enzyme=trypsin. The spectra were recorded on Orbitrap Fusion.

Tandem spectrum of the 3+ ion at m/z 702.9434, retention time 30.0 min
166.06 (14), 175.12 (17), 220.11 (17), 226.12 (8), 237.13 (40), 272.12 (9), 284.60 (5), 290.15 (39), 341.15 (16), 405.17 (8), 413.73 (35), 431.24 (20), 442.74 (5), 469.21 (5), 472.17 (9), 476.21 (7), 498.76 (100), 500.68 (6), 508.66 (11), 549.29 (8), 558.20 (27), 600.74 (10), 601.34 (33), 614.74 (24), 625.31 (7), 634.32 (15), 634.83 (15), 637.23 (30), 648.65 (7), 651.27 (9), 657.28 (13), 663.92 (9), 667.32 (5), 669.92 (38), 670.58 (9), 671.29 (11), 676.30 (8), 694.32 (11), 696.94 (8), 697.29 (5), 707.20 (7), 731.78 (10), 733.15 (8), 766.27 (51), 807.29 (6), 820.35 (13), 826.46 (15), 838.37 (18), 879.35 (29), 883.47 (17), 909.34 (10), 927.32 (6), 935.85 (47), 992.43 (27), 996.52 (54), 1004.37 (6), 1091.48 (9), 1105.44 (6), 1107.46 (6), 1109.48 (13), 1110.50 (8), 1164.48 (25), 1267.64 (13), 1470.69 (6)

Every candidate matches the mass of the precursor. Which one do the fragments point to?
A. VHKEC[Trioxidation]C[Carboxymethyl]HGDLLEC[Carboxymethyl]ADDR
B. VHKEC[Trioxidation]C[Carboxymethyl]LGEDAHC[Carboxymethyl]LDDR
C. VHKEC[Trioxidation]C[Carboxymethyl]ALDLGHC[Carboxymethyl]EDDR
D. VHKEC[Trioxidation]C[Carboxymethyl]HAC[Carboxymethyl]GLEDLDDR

Answer: A, VHKEC[Trioxidation]C[Carboxymethyl]HGDLLEC[Carboxymethyl]ADDR. Ion matches (b and y): 22 for A, 11 for B, 11 for C and 12 for D.

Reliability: 90%
Annotation: y1 = 175.12, y2 = 290.15, y3 = 405.17, y4 = 476.21, y5 = 637.23, y6 = 766.27, y7 = 879.35, y8 = 992.43, y9 = 1107.46, y10 = 1164.48, y11++ = 651.27, y12++ = 731.78, y13++ = 807.29, y15++ = 935.85, y16++ = 1004.37, y16+++ = 669.92, b2 = 237.13, b7++ = 472.17, b8++ = 500.68, b9++ = 558.20, b10++ = 614.74, b11++ = 671.29, b15++ = 909.34, y15-NH3++ = 927.32, p-H2O+++ = 696.94